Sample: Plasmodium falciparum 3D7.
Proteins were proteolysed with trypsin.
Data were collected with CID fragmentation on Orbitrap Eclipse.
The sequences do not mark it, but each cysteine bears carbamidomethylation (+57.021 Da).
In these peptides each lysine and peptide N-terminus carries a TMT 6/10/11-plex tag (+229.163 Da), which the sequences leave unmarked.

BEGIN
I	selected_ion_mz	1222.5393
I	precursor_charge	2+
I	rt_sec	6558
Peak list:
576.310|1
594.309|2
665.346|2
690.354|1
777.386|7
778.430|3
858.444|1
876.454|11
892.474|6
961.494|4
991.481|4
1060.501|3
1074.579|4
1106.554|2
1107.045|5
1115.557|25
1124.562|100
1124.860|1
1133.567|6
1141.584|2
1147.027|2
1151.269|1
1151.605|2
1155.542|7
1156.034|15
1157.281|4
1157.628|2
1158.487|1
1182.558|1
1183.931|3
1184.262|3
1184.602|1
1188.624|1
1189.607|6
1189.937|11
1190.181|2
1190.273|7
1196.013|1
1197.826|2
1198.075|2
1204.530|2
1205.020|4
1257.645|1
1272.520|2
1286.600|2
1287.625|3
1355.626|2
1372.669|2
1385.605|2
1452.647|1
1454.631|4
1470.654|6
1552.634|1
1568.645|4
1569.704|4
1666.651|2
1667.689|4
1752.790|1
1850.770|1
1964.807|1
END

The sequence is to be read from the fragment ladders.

For the precursor at m/z 1222.5393 in charge state 2+, the neutral mass is 2443.064 Da.

Beginning at water plus a proton (19.018), read the y ions from the C-terminus:
y(n) 576.310: +557.292 = a gap, left open
y(n) 690.354: +114.044 = N
y(n) 777.386: +87.032 = S
y(n) 876.454: +99.068 = V
y(n) 991.481: +115.027 = D
y(n) 1158.487: +167.006 = S(+79.97)
y(n) 1272.520: +114.033 = N
y(n) 1385.605: +113.085 = L/I
y(n) 1666.651: +281.046 = a gap, left open
y(n) 1850.770: +184.119 = a gap that may be A + L/I (this step gives no order)
y(n) 1964.807: +114.037 = N
MH+ - last y ion: 479.26 = a gap that may be S + Y, after taking off the terminal +229.16 (this step gives no order)

b ions: N-terminus first, starting mass one proton (1.007):
b(n) 594.309: +593.302 = a gap, left open
b(n) 665.346: +71.037 = A
b(n) 778.430: +113.084 = L/I
b(n) 892.474: +114.044 = N
b(n) 1286.600: +394.126 = a gap, left open
b(n) 1667.689: +381.089 = a gap, left open

From b 892.474, y 1385.605 and the neutral mass: 167.00 = S(+79.97)

The steps fix (479.26 Da)NALNS(ph)LNS(ph)DVSN(557.292 Da), where a mass stands for residues that they leave open. Leu and Ile weigh the same, so both are written L.

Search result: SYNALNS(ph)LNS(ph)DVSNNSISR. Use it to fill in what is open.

(tmt)-SY weighs 479.258, for the gap of 479.26.
NSISR weighs 557.292, for the gap of 557.292.
Peptide mass: 2443.062 Da (calculated).

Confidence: 99%
Peak identities:
* 576.310 = y5
* 594.309 = b3
* 665.346 = b4
* 690.354 = y6
* 777.386 = y7
* 778.430 = b5
* 858.444 = y8-18
* 876.454 = y8
* 892.474 = b6
* 961.494 = b7-98
* 991.481 = y9
* 1060.501 = y10-98
* 1074.579 = b8-98
* 1158.487 = y10
* 1188.624 = b9-98
* 1272.520 = y11
* 1286.600 = b9
* 1287.625 = y12-98
* 1355.626 = b10-98
* 1385.605 = y12
* 1454.631 = y13-98
* 1470.654 = b11-98
* 1569.704 = b12-98
* 1666.651 = y14
* 1667.689 = b12
* 1752.790 = y16-98
* 1850.770 = y16
* 1964.807 = y17